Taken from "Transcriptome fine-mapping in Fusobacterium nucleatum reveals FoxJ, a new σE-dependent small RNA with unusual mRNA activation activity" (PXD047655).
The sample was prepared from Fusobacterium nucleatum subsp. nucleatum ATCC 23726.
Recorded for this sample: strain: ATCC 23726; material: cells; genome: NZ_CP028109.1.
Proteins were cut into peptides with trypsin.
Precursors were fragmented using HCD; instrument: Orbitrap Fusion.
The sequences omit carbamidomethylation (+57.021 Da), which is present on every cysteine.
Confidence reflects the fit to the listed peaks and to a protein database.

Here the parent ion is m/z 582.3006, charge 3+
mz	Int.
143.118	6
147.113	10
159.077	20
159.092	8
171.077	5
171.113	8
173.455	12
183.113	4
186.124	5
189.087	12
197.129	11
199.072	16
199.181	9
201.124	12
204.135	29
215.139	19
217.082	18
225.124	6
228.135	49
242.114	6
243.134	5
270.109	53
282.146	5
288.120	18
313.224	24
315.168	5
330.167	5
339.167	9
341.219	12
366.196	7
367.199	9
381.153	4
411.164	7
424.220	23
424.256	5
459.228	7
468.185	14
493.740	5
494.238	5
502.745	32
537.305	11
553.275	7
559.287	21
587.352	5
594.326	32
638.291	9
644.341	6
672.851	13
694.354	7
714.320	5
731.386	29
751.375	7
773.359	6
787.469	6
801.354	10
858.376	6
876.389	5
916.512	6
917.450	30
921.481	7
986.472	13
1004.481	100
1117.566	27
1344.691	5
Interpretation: ASELGGLISGEHGIGYGK (0.99)
Chemical formula: C76H121N21O26 | Theoretical neutral mass: 1743.8792 Da | Precursor mass error: +0.5 ppm | Intensity explained: 78% | Cleavages seen: 14 of 17 | From protein: Putative glycolate oxidase, subunit GlcD (glcD, D5REL4) | Precursor neutral mass: 1743.880 Da
What each peak is: int LG-CO (143.118), y1 (147.113), b2 (159.077), int LG (171.113), int IS-H2O (183.113), y2-H2O (186.124), int SE-CO (189.087), int SE-H2O (199.072), int IS (201.124), y2 (204.135), int EL-CO (215.139), int SE (217.082), int EL-H2O (225.124), int LGG (228.135), int EL (243.134), b3-H2O (270.109), b3 (288.120), int SEL (330.167), int LGGL (341.219), y7++ (366.196), y3 (367.199), int GEHG (381.153), int SGEH (411.164), y4 (424.220), y9++ (459.228), y10-H2O++ (493.740), y10-H2O++ isotope (494.238), y10++ (502.745), y5 (537.305), y11++ (559.287), y6 (594.326), y13++ (644.341), y14++ (672.851), y7 (731.386), y9 (917.450), y10-H2O (986.472), y10 (1004.481), y11 (1117.566), y14 (1344.691)